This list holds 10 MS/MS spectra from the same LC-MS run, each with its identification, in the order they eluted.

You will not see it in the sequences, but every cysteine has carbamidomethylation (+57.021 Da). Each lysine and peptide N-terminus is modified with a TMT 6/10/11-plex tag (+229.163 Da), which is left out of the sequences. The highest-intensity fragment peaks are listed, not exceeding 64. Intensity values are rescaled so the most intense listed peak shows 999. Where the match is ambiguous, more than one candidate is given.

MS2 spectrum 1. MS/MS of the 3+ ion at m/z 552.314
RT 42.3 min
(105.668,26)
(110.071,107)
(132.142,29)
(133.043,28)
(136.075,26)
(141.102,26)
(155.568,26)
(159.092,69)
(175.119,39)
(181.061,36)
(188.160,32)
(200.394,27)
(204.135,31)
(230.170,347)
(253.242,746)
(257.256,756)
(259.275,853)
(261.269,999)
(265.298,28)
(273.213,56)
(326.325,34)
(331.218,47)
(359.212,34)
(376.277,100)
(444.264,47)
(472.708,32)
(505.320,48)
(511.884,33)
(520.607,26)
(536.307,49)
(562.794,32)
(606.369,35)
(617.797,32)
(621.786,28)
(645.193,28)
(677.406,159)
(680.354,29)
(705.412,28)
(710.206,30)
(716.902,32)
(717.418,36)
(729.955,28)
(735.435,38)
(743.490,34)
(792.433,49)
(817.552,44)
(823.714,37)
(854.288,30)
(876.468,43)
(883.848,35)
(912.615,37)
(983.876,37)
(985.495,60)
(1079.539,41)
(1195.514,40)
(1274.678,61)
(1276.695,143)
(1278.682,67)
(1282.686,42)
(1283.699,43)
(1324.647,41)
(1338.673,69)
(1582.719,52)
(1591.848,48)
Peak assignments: 230.170 intact tag; 331.218 a1; 359.212 b1; 376.277 y1; 505.320 y2; 606.369 y3; 677.406 y4; 792.433 y5
Sequences that fit:
1. EKM[Oxidation]DATEK: 0.90

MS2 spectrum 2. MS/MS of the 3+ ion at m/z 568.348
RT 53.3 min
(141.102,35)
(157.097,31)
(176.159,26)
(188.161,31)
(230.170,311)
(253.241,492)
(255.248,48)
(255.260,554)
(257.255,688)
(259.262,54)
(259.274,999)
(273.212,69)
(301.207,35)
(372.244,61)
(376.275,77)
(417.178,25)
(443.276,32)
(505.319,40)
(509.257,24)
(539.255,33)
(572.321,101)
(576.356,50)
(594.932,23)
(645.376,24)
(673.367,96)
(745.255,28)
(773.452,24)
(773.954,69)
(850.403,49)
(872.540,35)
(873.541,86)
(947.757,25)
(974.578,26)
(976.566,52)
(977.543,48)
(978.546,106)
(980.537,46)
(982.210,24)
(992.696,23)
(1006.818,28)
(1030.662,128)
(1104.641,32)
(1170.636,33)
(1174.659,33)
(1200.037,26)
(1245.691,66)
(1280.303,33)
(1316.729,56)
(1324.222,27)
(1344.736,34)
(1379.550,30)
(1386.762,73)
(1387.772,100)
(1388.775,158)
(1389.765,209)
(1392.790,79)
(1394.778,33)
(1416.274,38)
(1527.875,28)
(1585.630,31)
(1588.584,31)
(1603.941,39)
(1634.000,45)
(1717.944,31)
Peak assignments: 230.170 intact tag; 273.212 a1; 301.207 b1; 372.244 b2; 376.275 y1; 443.276 b3; 505.319 y2; 572.321 b4; 576.356 y3; 645.376 a5; 673.367 b5; 1030.662 y5
Sequences that fit:
1. AAAETPKAEK: 0.90

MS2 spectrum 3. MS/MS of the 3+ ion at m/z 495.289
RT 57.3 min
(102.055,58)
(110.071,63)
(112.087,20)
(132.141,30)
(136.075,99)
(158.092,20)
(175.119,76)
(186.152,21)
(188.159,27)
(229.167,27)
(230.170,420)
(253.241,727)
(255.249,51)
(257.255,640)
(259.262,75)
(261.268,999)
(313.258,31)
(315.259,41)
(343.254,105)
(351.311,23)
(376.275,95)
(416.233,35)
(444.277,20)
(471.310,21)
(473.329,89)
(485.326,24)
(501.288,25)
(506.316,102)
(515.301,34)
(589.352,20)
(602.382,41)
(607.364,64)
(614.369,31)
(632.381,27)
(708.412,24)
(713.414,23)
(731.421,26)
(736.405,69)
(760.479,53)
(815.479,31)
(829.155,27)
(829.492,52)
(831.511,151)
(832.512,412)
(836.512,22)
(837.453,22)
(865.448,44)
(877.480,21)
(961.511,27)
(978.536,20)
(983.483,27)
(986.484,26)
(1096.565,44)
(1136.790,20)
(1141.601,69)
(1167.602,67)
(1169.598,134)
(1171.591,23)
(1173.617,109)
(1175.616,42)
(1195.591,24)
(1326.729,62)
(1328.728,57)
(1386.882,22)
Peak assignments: 102.055 imm(E); 112.087 imm(R-NH3); 136.075 imm(Y); 158.092 y1-NH3; 175.119 y1; 230.170 intact tag; 315.259 a1; 343.254 b1; 506.316 b2; 589.352 b3-H2O; 602.382 y3-NH3; 607.364 b3; 708.412 a4; 731.421 y4-NH3; 736.405 b4; 837.453 a5; 865.448 b5; 961.511 y6-NH3; 978.536 y6; 1141.601 y7
Sequences that fit:
1. IYTEESKR: 0.90

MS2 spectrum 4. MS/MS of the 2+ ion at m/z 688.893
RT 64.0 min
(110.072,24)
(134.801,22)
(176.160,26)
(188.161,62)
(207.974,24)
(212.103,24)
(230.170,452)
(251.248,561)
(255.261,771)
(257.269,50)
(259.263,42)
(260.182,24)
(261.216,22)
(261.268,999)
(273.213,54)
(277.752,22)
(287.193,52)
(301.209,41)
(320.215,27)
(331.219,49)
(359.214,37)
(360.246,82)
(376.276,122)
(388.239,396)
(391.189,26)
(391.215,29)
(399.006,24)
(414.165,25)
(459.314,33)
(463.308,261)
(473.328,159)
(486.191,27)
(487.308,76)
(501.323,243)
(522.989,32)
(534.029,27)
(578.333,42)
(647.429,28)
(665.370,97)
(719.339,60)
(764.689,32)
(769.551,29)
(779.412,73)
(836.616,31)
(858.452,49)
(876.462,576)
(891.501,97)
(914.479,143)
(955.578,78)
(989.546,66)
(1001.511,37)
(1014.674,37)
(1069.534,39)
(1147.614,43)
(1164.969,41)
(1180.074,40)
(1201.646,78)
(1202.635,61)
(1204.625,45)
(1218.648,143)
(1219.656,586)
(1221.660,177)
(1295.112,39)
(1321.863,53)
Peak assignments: 230.170 intact tag; 287.193 b1; 360.246 a2; 376.276 y1; 388.239 b2; 414.165 int. PNSD; 463.308 y2; 473.328 a3; 501.323 b3; 578.333 y3; 665.370 y4; 779.412 y5; 858.452 y6-H2O; 876.462 y6; 914.479 b7; 989.546 y7; 1001.511 b8
Sequences that fit:
1. GTLPNSDSK: 0.99

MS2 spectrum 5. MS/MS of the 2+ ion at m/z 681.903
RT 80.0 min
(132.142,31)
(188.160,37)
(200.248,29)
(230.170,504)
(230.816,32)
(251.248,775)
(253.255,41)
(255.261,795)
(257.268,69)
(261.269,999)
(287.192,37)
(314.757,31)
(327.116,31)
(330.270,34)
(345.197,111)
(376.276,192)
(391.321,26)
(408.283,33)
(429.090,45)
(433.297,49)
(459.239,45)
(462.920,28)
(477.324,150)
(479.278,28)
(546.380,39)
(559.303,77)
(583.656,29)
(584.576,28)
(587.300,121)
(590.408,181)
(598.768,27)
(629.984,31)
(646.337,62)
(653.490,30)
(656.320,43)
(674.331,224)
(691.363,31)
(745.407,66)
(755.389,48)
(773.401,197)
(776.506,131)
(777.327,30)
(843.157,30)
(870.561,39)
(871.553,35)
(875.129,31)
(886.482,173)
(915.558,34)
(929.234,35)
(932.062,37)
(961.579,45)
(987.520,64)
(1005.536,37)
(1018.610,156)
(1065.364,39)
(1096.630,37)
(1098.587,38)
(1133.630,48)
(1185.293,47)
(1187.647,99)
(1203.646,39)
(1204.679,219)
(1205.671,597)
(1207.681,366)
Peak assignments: 230.170 intact tag; 345.197 b1; 376.276 y1; 459.239 b3; 477.324 y2; 559.303 a4; 587.300 b4; 590.408 y3; 646.337 a5; 656.320 b5-H2O; 674.331 b5; 745.407 a6; 755.389 b6-H2O; 773.401 b6; 776.506 y5; 886.482 b7; 961.579 y7; 1018.610 y8
Sequences that fit:
1. DGGQSVLTK: 0.99

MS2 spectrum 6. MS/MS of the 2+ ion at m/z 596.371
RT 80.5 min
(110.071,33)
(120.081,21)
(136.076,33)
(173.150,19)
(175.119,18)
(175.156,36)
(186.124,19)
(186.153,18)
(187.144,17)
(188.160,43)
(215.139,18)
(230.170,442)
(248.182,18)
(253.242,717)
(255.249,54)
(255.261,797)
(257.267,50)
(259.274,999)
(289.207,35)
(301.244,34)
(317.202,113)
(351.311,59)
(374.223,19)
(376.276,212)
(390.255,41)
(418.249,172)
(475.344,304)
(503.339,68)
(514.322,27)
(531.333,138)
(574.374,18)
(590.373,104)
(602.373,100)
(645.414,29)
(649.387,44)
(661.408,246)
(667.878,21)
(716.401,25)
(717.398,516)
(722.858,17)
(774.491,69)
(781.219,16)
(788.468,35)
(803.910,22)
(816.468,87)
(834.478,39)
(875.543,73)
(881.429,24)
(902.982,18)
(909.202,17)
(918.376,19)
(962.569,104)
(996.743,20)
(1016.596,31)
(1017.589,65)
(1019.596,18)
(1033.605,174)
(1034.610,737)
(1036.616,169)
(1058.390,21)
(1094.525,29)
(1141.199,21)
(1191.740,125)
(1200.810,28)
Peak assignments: 230.170 intact tag; 289.207 a1; 317.202 b1; 376.276 y1; 390.255 a2; 418.249 b2; 475.344 y2; 503.339 a3; 531.333 b3; 574.374 a4; 590.373 y3; 602.373 b4; 661.408 y4; 717.398 b5; 774.491 y5; 788.468 a6; 816.468 b6; 875.543 y6; 1191.740 prec
Sequences that fit:
1. STIADVK: 0.99

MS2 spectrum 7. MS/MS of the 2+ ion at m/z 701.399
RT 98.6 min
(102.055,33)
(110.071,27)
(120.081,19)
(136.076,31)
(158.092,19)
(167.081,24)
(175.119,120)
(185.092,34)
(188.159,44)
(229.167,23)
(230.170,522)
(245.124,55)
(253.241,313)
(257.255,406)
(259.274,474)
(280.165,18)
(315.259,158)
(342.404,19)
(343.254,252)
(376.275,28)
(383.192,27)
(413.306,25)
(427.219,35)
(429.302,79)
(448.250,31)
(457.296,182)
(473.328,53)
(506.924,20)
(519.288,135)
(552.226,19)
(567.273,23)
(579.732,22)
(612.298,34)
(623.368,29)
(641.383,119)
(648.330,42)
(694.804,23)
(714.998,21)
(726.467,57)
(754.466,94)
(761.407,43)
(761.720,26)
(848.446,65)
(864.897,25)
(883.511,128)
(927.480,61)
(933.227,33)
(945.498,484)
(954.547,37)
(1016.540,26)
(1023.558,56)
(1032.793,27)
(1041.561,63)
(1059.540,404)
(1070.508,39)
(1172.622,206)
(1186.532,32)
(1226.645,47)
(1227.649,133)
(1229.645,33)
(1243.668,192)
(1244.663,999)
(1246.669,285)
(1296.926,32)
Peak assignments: 102.055 imm(E); 158.092 y1-NH3; 175.119 y1; 230.170 intact tag; 245.124 y2-NH3; 315.259 a1; 343.254 b1; 427.219 int. PSIE; 429.302 a2; 448.250 y4; 457.296 b2; 519.288 y5; 623.368 b4-H2O; 641.383 b4; 648.330 y6; 726.467 a5; 754.466 b5; 761.407 y7; 848.446 y8; 883.511 b6; 927.480 y9-H2O; 945.498 y9; 954.547 b7; 1023.558 b8-H2O; 1059.540 y10
Sequences that fit:
1. LNPSIEASVSR: 0.99

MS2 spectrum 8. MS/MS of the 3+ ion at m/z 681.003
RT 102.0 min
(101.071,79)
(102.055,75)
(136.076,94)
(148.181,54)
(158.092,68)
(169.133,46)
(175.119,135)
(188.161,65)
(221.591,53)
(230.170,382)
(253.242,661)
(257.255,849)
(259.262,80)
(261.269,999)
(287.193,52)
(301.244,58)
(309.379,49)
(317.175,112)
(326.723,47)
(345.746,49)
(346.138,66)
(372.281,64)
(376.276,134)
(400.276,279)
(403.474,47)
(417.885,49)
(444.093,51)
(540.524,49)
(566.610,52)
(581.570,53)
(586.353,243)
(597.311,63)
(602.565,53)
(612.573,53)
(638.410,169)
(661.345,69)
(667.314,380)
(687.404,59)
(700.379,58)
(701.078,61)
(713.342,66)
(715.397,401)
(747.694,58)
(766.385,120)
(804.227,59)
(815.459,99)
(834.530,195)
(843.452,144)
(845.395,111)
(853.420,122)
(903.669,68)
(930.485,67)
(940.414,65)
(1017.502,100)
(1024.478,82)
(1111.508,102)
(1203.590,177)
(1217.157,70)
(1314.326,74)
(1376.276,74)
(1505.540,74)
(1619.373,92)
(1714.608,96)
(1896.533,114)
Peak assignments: 101.071 imm(Q); 102.055 imm(E); 136.076 imm(Y); 158.092 y1-NH3; 175.119 y1; 230.170 intact tag; 287.193 b1; 346.138 int. SSGN; 372.281 a2; 400.276 b2; 586.353 b3; 667.314 y6; 687.404 a4; 715.397 b4; 766.385 y7; 815.459 a5; 843.452 b5; 853.420 y8; 930.485 b6; 1017.502 b7; 1024.478 y10; 1111.508 y11
Sequences that fit:
1. GIWEQSSGNSVGQGSYR: 0.99

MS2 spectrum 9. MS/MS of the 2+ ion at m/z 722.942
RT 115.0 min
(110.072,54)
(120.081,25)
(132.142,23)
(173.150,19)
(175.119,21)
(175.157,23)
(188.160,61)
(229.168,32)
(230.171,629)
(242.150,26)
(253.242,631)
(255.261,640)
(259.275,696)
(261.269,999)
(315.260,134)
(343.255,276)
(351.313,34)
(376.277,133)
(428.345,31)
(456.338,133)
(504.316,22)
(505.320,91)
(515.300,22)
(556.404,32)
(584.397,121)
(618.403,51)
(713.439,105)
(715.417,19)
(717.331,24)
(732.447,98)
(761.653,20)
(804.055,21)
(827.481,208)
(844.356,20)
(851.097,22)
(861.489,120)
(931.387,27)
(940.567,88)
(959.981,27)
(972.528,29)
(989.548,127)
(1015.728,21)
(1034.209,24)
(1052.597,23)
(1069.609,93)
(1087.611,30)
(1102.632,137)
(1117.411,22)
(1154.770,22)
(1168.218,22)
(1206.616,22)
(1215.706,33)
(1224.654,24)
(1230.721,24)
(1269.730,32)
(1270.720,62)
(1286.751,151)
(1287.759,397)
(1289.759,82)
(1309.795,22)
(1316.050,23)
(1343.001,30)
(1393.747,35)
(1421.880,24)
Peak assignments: 230.171 intact tag; 315.260 a1; 343.255 b1; 376.277 y1; 428.345 a2; 456.338 b2; 505.320 y2; 556.404 a3; 584.397 b3; 618.403 y3; 713.439 b4; 715.417 y4-NH3; 732.447 y4; 827.481 b5; 861.489 y5; 940.567 b6; 972.528 y6-NH3; 989.548 y6; 1069.609 b7; 1102.632 y7
Sequences that fit:
1. LLQENIEK: 0.99

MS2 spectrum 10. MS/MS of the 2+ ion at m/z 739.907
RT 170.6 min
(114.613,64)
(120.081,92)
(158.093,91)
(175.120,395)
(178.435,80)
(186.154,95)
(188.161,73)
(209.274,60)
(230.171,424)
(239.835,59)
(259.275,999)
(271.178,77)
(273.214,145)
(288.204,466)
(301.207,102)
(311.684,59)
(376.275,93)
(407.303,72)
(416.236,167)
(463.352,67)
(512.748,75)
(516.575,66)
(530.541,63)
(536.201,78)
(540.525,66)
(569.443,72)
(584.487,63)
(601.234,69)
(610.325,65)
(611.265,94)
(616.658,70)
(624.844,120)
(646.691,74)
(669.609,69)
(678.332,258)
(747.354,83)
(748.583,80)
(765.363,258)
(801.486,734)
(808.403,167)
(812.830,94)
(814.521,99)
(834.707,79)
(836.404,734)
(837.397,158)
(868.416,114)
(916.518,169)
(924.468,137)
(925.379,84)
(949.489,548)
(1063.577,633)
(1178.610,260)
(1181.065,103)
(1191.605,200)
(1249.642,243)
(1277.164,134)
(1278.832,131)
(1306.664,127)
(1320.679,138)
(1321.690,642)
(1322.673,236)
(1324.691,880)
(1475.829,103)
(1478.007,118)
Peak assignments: 120.081 imm(F); 158.093 y1-NH3; 175.120 y1; 230.171 intact tag; 271.178 y2-NH3; 273.214 a1; 288.204 y2; 301.207 b1; 416.236 b2; 678.332 b4; 747.354 b5-H2O; 765.363 b5; 801.486 y7; 808.403 a6; 836.404 b6; 916.518 y8; 949.489 b7; 1063.577 y9; 1178.610 y10; 1191.605 b9
Sequences that fit:
1. ADFDSALLELR: 0.99

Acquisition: The sample was obtained from Mytilus galloprovincialis. The sample: run type: fraction series; material: gills; mixed conditions: control, solvent control (acetone) and TDCPP 10 µg/L at 7 and 28 days; extract: high pH reversed-phase peptide fraction; fraction: fraction 4. Digest: trypsin. What were the spectra measured on? LTQ Orbitrap Elite.